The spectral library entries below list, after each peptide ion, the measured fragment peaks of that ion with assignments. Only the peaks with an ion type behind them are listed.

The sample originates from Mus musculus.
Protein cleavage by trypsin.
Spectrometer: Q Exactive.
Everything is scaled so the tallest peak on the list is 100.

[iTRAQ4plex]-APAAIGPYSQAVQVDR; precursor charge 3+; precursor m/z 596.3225
101.071	6	Q immonium
127.087	10	internal GP-CO
136.076	21	Y immonium
145.109	18	cleaved tag
155.082	13	internal GP
175.119	43	y1
188.151	8	a1
216.098	10	internal SQ
216.146	23	b1
228.134	7	internal VQ
233.128	24	internal PY-CO
240.134	10	internal PAA
261.123	5	internal PY
273.119	7	y2-NH3
287.135	6	internal SQA
290.148	14	y2
299.171	7	internal QAV
384.236	34	b3
389.214	11	y3
410.239	5	internal PAAIG
427.278	12	a4
455.274	100	b4
500.246	6	y4-NH3
517.272	24	y4
540.364	5	a5
568.358	31	b5
616.342	42	y5
625.380	79	b6
687.379	48	y6
704.421	7	b7-H2O
798.411	10	y7-NH3
815.436	21	y7
885.494	5	b8
902.469	42	y8
1065.533	14	y9
Estimated confidence: secure, 99%

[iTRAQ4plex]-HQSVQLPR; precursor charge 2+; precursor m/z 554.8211
101.071	10	Q immonium
110.071	44	H immonium
112.087	8	R-NH3 immonium
145.108	60	cleaved tag
158.092	19	y1-NH3
175.119	74	y1
254.173	8	a1
255.145	49	y2-NH3
272.171	39	y2
282.168	24	b1
315.166	18	internal QSV
368.230	8	y3-NH3
385.256	9	y3
410.226	13	b2
443.224	10	internal QSVQ
479.249	9	b3-H2O
497.259	7	b3
513.316	11	y4
578.317	9	b4-H2O
596.327	9	b4
612.384	10	y5
699.415	52	y6
724.386	19	b5
809.467	11	y7-H2O
810.448	20	y7-NH3
827.474	100	y7
Estimated confidence: secure, 99%

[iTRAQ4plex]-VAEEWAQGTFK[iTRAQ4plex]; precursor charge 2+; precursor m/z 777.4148
120.081	6	F immonium
145.108	60	cleaved tag
159.092	8	W immonium
200.103	3	internal AQ
201.087	3	internal AE
216.182	17	a1
244.178	27	b1
287.220	4	a2
291.215	64	y1
315.215	10	b2
330.129	4	internal AEE
416.263	12	a3
438.283	39	y2
444.257	35	b3
516.209	3	internal AEEW
521.323	3	y3-H2O
539.331	13	y3
545.306	10	a4
555.291	3	b4-H2O
573.300	100	b4
578.342	7	y4-H2O
596.353	38	y4
706.403	6	y5-H2O
707.386	19	y5-NH3
724.412	13	y5
731.384	11	a5
759.379	15	b5
795.449	25	y6
830.416	13	b6
981.529	11	y7
1110.569	7	y8
1239.612	3	y9
1310.647	7	y10
Estimated confidence: secure, 99%

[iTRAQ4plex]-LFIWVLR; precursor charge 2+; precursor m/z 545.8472
120.081	15	F immonium
145.108	53	cleaved tag
158.092	11	y1-NH3
159.092	21	W immonium
175.119	71	y1
230.199	15	a1
233.165	6	internal FI-CO
258.159	7	internal WV-CO
258.194	22	b1
261.159	12	internal FI
271.176	21	y2-NH3
286.154	8	internal WV
288.202	9	y2
300.170	11	internal IW
387.271	13	y3
399.240	8	internal IWV
405.262	18	b2
447.239	17	internal FIW
490.351	9	a3
518.347	35	b3
556.323	10	y4-NH3
573.350	44	y4
669.411	6	y5-NH3
686.435	34	y5
704.426	17	b4
803.492	9	b5
833.503	100	y6
Estimated confidence: secure, 99%

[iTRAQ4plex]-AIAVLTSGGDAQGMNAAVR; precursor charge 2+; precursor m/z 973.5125
145.109	20	cleaved tag
158.092	5	y1-NH3
175.119	45	y1
186.087	3	internal QG
188.151	14	a1
216.146	36	b1
257.124	3	internal AQG
257.159	3	y2-NH3
274.187	3	y2
301.235	11	a2
329.230	36	b2
345.224	3	y3
372.272	10	a3
400.267	100	b3
416.262	5	y4
471.342	6	a4
499.336	36	b4
513.276	3	y5-NH3
530.303	3	y5
612.418	6	b5
718.368	3	y7
846.427	4	y8
917.463	34	y9
1146.531	7	y12
1233.567	11	y13
1334.608	13	y14
1447.704	10	y15
1546.759	4	y16
1617.798	3	y17
Estimated confidence: secure, 99%

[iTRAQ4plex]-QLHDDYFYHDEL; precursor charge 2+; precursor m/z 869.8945
110.071	100	H immonium
120.081	15	F immonium
136.076	32	Y immonium
145.109	19	cleaved tag
217.082	6	internal DE-CO
245.076	6	internal DE
245.173	10	a1
251.150	6	internal LH
253.093	58	internal HD
273.134	10	internal YH-CO
273.168	38	b1
301.129	24	internal YH
358.256	4	a2
364.125	14	internal HDE-H2O
368.120	12	internal HDD
382.135	9	internal HDE
386.252	18	b2
394.124	6	internal DDY
416.156	16	internal YHD
448.198	4	internal FYH
458.717	16	b6²⁺
481.204	8	internal LHDD
495.219	5	y4-H2O
495.316	13	a3
513.230	16	y4
523.311	14	b3
531.183	11	internal HDDY
638.338	21	b4
736.340	8	b5-NH3
753.365	62	b5
888.433	16	a6
916.429	31	b6
1035.501	10	a7
1063.497	19	b7
1198.564	4	a8
1226.559	4	b8
Estimated confidence: secure, 99%